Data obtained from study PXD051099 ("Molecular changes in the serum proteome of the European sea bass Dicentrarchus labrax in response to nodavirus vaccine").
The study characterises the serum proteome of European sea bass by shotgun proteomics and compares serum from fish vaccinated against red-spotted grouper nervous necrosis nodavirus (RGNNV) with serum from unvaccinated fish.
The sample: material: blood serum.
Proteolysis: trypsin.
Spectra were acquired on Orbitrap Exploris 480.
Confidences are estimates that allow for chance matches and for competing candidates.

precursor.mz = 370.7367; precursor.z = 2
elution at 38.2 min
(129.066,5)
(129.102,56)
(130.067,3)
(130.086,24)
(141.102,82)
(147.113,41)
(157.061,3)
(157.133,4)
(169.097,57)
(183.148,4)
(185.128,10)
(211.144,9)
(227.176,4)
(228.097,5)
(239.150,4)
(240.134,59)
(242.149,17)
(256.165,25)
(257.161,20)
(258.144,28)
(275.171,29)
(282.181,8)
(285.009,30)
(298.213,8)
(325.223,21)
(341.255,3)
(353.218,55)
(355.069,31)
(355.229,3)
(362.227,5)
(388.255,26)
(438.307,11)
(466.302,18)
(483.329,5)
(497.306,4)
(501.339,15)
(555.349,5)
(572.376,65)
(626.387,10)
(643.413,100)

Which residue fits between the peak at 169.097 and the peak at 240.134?
The separation is 71.037, consistent with alanine (A) at residue mass 71.037.

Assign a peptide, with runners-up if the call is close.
{"PAALLQK": 0.99}

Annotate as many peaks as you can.
  643.413 y(6)+
  141.102 a(2)+
  572.376 y(5)+
  240.134 b(3)+
  169.097 b(2)+
  129.102 y(1)-H2O+
  353.218 b(4)+
  147.113 y(1)+
  275.171 y(2)+
  258.144 y(2)-NH3+
  388.255 y(3)+
  256.165 int. AAL
  130.086 y(1)-NH3+
  325.223 a(4)+
  257.161 y(2)-H2O+
  466.302 b(5)+
  242.149 int. LQ
  501.339 y(4)+
  438.307 a(5)+
  626.387 y(6)-NH3+
  185.128 int. AL
  298.213 int. ALL
  483.329 y(4)-H2O+
  555.349 y(5)-NH3+
  362.227 precursor-NH3++
  157.133 int. AL-CO
  227.176 int. LL

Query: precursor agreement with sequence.
Against the calculated m/z of 370.7369, the error is -0.5 ppm.

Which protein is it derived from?
LRRCT domain-containing protein (LOC127367924, A0A8C4H426), residues 163 to 169 (shared; other genes: 1).